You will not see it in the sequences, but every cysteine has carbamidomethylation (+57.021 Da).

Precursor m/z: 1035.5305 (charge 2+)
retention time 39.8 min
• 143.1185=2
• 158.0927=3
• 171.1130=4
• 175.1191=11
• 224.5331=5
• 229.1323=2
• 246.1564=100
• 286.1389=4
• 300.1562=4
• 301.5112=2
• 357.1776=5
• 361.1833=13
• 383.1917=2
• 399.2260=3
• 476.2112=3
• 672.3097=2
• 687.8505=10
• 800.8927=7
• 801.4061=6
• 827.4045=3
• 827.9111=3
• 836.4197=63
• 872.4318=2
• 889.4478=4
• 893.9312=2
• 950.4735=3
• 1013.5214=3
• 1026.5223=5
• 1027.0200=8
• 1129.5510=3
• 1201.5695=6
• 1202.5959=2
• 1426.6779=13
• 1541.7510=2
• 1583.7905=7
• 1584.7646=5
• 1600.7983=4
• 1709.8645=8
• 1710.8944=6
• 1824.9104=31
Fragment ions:
y2 246.1564
y16++ 836.4197
b18 1824.9104
y3 361.1833
y1 175.1191
y13++ 687.8505
b17 1709.8645
prec-NH3++ 1027.0200
y15++ 800.8927
y11-NH3 1201.5695
prec-H2O++ 1026.5223
b2 171.1130
y15 1600.7983
internal AID 300.1562
y8 889.4478
internal EGV 286.1389
y16-NH3++ 827.9111
y18++ 950.4735
b4 399.2260
y1-NH3 158.0927
y16-H2O++ 827.4045
y4 476.2112
a2 143.1185
y8-NH3 872.4318
y17++ 893.9312
internal PEGV 383.1917
y6-NH3 672.3097
y2-NH3 229.1323
First choice: VAIDAPEGVTVETVGRDDAR (99%)
Formula: C86H144N26O33
Calculated mass: 2069.0389 Da
Precursor error: +3.6 ppm
Cleavages seen: 10 of 19
Neutral mass: 2069.046 Da
Order taken from the database: V1-A2, P6-E7, G8-E12, T13-R16

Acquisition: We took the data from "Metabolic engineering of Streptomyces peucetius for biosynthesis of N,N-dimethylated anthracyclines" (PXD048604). Sample source (organism): Streptomyces peucetius subsp. caesius. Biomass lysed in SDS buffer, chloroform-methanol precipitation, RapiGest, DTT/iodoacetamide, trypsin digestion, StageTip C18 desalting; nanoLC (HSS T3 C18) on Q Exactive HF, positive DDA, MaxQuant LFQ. The proteins had been digested by trypsin. How were the spectra acquired? On Q Exactive HF, using HCD.